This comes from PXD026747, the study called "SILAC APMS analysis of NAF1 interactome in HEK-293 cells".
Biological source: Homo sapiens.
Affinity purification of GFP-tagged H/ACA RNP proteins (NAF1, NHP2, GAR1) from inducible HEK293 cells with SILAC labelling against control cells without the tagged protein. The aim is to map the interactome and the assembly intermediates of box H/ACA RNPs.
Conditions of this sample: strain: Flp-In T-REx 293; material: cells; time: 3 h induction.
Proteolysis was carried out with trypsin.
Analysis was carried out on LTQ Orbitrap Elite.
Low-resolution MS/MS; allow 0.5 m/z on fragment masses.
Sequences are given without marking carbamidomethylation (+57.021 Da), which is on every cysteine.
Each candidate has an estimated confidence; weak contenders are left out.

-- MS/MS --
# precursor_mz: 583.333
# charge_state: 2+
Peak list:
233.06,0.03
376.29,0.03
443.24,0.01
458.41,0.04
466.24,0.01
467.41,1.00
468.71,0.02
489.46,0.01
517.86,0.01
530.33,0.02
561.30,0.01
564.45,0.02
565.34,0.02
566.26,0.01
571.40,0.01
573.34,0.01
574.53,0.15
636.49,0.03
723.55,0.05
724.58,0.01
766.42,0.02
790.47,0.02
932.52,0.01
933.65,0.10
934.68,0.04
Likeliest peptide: MTPLSFIPGAK(+4.03)
Est. probability: 0.99
Other contenders: none close
Mods: a SILAC label on K11
Chemical formula: C54H84[2H]4N12O14S
Explained intensity: 90%
Backbone bonds with an ion: 4 of 10
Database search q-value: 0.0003
Neutral mass: 1164.651 Da
Residues whose order the peaks leave open: M1-T2, P3-L4, F6-I7, P8-K11
Assignments: 233.06 -> b(2), 376.29 -> y(4), 443.24 -> b(4), 458.41 -> y(9)-H2O^2, 467.41 -> y(9)^2, 530.33 -> b(5), 574.53 -> prec-H2O^2, 636.49 -> y(6), 723.55 -> y(7), 724.58 -> y(7) 13C, 790.47 -> b(7), 933.65 -> y(9), 934.68 -> y(9) 13C